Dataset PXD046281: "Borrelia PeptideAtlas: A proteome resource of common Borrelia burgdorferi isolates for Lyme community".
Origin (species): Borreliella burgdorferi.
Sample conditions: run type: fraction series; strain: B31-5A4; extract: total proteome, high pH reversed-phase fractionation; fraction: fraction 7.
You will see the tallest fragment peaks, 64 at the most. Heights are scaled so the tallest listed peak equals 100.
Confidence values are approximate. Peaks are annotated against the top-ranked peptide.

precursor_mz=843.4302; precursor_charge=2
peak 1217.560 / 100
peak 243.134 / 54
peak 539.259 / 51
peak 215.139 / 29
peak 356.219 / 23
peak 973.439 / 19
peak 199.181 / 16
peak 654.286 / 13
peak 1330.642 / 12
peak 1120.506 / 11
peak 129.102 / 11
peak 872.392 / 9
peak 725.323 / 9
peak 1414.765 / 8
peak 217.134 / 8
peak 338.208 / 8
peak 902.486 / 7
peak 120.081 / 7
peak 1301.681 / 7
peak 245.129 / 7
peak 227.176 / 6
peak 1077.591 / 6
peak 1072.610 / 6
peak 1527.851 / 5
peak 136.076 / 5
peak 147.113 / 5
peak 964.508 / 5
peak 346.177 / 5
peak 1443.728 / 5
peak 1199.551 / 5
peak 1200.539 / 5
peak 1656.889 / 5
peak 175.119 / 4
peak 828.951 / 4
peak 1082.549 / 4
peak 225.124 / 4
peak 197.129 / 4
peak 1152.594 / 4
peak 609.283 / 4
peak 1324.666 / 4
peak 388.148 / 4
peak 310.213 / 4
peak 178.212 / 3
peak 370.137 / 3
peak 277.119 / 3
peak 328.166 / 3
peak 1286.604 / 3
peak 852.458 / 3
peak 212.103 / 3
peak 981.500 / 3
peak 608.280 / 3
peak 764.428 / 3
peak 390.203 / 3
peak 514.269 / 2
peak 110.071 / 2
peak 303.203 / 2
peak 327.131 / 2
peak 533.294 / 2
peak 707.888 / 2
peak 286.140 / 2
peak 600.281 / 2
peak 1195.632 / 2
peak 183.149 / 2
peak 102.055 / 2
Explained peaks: 175.12 y1; 539.26 y4; 654.29 y5; 725.32 y6; 872.39 y7; 973.44 y8; 1120.51 y9; 1217.56 y10; 609.28 y10²⁺; 1330.64 y11; 1443.73 y12; 243.13 b2; 356.22 b3; 1199.55 y10-H2O; 1200.54 y10-NH3; 600.28 y10-H2O²⁺; 225.12 b2-H2O; 338.21 b3-H2O; 102.06 a1; 215.14 a2; 199.18 int. II-CO; 217.13 int. PF-CO; 227.18 int. II; 245.13 int. PF; 328.17 int. PFT-H2O; 346.18 int. PFT; 120.08 imm(F); 136.08 imm(Y)
Proposed peptide: EIILPFTFAN(deam)SYNR
Confidence: 0.95
Mass error: -0.1 ppm
Share of listed intensity explained: 75%
Bonds covered: 10 of 13
Observed mass: 1684.846 Da
Residues whose order the peaks leave open: E1-I2, S11-N13